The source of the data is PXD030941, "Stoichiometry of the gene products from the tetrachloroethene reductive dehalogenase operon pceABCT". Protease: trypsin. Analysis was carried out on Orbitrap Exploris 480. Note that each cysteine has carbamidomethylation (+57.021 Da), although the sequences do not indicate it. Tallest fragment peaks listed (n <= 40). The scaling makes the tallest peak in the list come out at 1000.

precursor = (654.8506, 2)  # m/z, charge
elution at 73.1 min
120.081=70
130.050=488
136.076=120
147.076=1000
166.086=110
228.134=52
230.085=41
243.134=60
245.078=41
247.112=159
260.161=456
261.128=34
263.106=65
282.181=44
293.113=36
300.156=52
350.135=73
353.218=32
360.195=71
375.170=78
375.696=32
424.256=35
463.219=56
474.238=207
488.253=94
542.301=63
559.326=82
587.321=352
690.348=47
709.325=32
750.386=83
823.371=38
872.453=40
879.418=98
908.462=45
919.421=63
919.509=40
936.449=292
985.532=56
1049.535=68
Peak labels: 147.076 -> y1; 260.161 -> y2; 247.112 -> b2; 360.195 -> b3; 474.238 -> b4; 587.321 -> b5; 750.386 -> b6; 936.449 -> b8; 1049.535 -> b9; 130.050 -> y1-NH3; 243.134 -> y2-NH3; 872.453 -> b8-CH4SO; 919.421 -> b8-NH3; 985.532 -> b9-CH4SO; 559.326 -> a5; 228.134 -> internal IN; 261.128 -> internal M[Oxidation]I; 293.113 -> internal YE; 300.156 -> internal EGL; 350.135 -> internal YEG; 375.170 -> internal M[Oxidation]IN; 463.219 -> internal IYEG; 488.253 -> internal M[Oxidation]INI; 136.076 -> immonium Y
Possible sequences:
- VM[Oxidation]INIYEGLLQ | 0.90
Molecular formula: C59H97N13O18S
Calculated mass: 1307.6795 Da
Backbone bonds with an ion: 8 of 10
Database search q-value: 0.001
Residues whose order the peaks leave open: V1-M2, E7-G8